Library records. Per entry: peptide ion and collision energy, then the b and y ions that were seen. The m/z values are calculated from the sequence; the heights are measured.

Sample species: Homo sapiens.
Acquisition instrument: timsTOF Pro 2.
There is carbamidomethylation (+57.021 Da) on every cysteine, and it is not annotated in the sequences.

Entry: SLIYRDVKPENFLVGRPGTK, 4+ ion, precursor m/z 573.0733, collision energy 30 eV
402.235  29 <y4>
414.259  67 <y8^2+>
544.814  62 <y10^2+>
615.357  53 <y6>
657.862  72 <y12^2+>
658.354  100 <b11^2+>
714.426  43 <y7>
731.888  24 <b12^2+>
748.399  53 <b6>
788.430  52 <b13^2+>
827.510  41 <y8>
847.467  45 <b7>
975.562  41 <b8>
1088.621  37 <y10>

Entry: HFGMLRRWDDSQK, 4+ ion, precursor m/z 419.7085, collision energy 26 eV
285.135  48 <b2>
342.156  100 <b3>
362.203  62 <y3>
449.745  48 <b7^2+>
473.197  94 <b4>
477.230  44 <y4>
586.281  64 <b5>
600.298  51 <b9^2+>
657.812  66 <b10^2+>
778.337  27 <y6>
1090.539  16 <y8>

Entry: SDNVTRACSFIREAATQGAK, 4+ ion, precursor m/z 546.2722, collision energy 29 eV
275.171  100 <y3>
317.109  21 <b3>
403.230  41 <y4>
416.178  37 <b4>
504.278  49 <y5>
522.793  45 <y10^2+>
575.315  28 <y6>
596.328  69 <y11^2+>
639.844  92 <y12^2+>
646.352  75 <y7>
704.344  57 <b12^2+>
719.859  41 <y13^2+>
744.363  20 <b7>
755.378  27 <y14^2+>
768.865  54 <b13^2+>
775.394  21 <y8>
904.394  40 <b8>
931.496  10 <y9>
990.508  39 <y18^2+>
991.426  10 <b9>

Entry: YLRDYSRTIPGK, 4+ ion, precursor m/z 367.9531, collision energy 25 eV
204.134  37 <y2>
301.187  70 <y3>
379.730  25 <y7^2+>
433.256  23 <b3>
477.743  100 <b7^2+>
518.775  42 <y9^2+>
528.267  59 <b8^2+>
548.283  37 <b4>
584.809  47 <b9^2+>
653.367  32 <y11^2+>
758.452  9 <y7>
798.378  14 <b6>
921.515  28 <y8>
1036.542  38 <y9>

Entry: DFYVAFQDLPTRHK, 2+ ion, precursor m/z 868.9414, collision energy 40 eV
263.103  27 <b2>
284.172  43 <y2>
426.166  30 <b3>
525.234  29 <b4>
541.320  39 <y4>
596.271  79 <b5>
638.373  74 <y5>
743.340  59 <b6>
751.457  100 <y6>
866.484  26 <y7>
871.398  36 <b7>
986.425  23 <b8>
994.543  50 <y8>
1099.510  30 <b9>
1141.611  22 <y9>
1196.562  16 <b10>
1212.648  26 <y10>
1311.717  34 <y11>
1590.770  24 <b13>

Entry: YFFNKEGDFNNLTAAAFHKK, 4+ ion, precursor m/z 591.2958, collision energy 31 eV
311.139  47 <b2>
412.267  93 <y3>
550.814  100 <y10^2+>
559.335  55 <y4>
574.756  41 <b9^2+>
630.372  39 <y5>
631.777  50 <b10^2+>
688.799  70 <b11^2+>
701.409  47 <y6>
745.341  87 <b12^2+>
772.446  86 <y7>
795.865  84 <b13^2+>
829.388  93 <b6>
831.915  77 <y15^2+>
873.494  86 <y8>
886.409  43 <b7>
895.963  90 <y16^2+>
902.420  17 <b16^2+>
986.578  47 <y9>
1001.436  66 <b8>
1262.548  39 <b10>

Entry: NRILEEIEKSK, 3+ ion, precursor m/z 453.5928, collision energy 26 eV
234.145  73 <y2>
271.151  72 <b2>
491.282  58 <y4>
497.319  47 <b4>
606.833  75 <b10^2+>
626.362  58 <b5>
733.409  46 <y6>
755.405  28 <b6>
862.452  100 <y7>

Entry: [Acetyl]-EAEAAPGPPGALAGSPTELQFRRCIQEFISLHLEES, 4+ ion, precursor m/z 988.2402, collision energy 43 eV
443.177  94 <b4>
602.298  100 <y10^2+>
611.267  8 <b6>
958.986  90 <y15^2+>
990.453  88 <b11>
1103.537  91 <b12>
1316.663  80 <y21^2+>